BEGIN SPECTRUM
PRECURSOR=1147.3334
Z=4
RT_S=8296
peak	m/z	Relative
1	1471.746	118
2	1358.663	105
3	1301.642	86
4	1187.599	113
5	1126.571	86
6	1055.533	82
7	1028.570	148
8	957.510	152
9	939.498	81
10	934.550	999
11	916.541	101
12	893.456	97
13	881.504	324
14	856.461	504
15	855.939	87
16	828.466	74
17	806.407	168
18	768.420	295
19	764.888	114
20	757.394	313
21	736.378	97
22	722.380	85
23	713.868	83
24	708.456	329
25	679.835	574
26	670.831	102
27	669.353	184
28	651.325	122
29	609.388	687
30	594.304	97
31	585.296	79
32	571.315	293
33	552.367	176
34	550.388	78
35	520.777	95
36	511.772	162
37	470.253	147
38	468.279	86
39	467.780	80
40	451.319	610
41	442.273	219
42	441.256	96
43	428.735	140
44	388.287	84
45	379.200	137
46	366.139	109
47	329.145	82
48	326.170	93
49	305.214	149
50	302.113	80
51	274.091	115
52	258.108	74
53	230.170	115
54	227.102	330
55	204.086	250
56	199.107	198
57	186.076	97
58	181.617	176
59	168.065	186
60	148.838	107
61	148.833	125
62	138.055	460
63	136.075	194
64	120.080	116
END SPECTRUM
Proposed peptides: {"(+304.21)-HEWVTTENGIGTVGISNFAQEALGDVVYC(+57.02)SLPEVGTK(+304.21)": "very likely, 90%"}
Formula: C191[13C]14H319N47[15N]4O65S | Theoretical neutral mass: 4585.3296 Da | Precursor mass error: -5.5 ppm | Cleavages seen: 16 of 36 | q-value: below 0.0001 | Protein: Glycine cleavage system H protein, mitochondrial (GCSH, P23434) | Residues: 57-93 | Neutral mass: 4585.304 Da | Order taken from the database: T6-E7, T12-G14, I15-L31, P32-E33
Assigned peaks: y1 +K(+304.21) = 451.32, y2 +T = 552.37, y3 +G = 609.39, y4 +V = 708.46, y6 +PE = 934.55, y6(2+) = 467.78, b1 +(+304.21)-H = 442.27, b2 +E = 571.32, b3 +W = 757.39, b3(2+) = 379.20, b4 +V = 856.46, b4(2+) = 428.74, b5 +T = 957.51, b7 +TE = 1187.60, b7(2+) = 594.30, b8 +N = 1301.64, b8(2+) = 651.33, b9 +G = 1358.66, b9(2+) = 679.84, b10 +I = 1471.75, b10(2+) = 736.38, b11(2+) +G = 764.89, b14(2+) +TVG = 893.46, y6-H2O = 916.54, y18-NH3(2+) = 1126.57, b5-H2O = 939.50, b5-H2O(2+) = 470.25, b6-H2O(2+) = 520.78, b7-H2O(2+) = 585.30, b9-H2O(2+) = 670.83, b12-H2O(2+) = 806.41, b13-H2O(2+) = 855.94, a4 = 828.47, int. PE-CO = 199.11, int. PE = 227.10, int. QE = 258.11, int. PEV = 326.17, int. AQE = 329.15, imm. F = 120.08, imm. Y = 136.08, intact tag = 305.21, y6(2+)+i = 468.28

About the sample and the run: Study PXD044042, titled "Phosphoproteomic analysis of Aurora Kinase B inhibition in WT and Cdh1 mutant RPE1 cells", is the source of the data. Species of origin: Homo sapiens. Digestion was done with trypsin. The spectra come from Orbitrap Eclipse, and fragmentation was by HCD.